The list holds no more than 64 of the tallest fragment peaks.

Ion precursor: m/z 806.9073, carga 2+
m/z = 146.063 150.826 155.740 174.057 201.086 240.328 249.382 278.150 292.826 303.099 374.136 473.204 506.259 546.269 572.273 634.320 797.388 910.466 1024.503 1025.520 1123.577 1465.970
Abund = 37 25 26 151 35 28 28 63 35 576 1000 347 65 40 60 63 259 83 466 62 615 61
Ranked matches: not identified
Measured neutral mass: 1611.800 Da

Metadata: Taxon: Homo sapiens. The sample: strain: HCT116; material: cells; treatment: doxorubicin and biotin; dose: doxorubicin 1 µM; biotin 50 µM; time: 24 h; medium: McCoy's 5A with dialyzed FBS; extract: streptavidin enrichment of biotinylated proteins. Protein digestion was performed with trypsin. These spectra were measured on Q Exactive. Fragment m/z values are singly charged equivalents where a charge could be assigned, and as recorded otherwise.